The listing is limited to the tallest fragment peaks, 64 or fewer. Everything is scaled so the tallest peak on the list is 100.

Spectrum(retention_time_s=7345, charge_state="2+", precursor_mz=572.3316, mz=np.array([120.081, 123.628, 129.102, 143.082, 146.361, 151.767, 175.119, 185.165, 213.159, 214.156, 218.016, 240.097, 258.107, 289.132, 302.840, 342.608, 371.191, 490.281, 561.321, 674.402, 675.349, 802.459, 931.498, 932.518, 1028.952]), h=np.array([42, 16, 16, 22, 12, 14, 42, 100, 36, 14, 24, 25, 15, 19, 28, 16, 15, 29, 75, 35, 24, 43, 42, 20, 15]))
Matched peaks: 175.119 (y1 +R) | 490.281 (y4 +ALM) | 561.321 (y5 +A) | 674.402 (y6 +I) | 802.459 (y7 +Q) | 931.498 (y8 +E) | 213.159 (b2 +VL) | 289.132 (y2-NH3) | 185.165 (a2) | 143.082 (int. AA) | 240.097 (int. EQ-H2O) | 258.107 (int. EQ) | 371.191 (int. LEQ)
What it could be:
1. VLEQIAALMR (secure)
Modifications: none | Calculated mass: 1142.6482 Da | Matched intensity: 67% | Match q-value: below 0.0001 | Taxon: Proteus mirabilis | Observed mass: 1142.649 Da

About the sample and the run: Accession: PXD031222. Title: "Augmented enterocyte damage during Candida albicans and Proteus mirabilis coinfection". Species listed for the study: Candida albicans and Proteus mirabilis HI4320. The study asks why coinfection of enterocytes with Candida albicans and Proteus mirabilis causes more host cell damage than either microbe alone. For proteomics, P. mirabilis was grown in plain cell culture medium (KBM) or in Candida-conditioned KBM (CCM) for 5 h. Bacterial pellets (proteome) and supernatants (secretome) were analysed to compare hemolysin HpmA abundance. Recorded for this sample: strain: HI4320; medium: KBM cell culture medium; treatment: none (unconditioned medium); time: 5 h. Proteins were digested with trypsin. Instrument of acquisition: Q Exactive HF.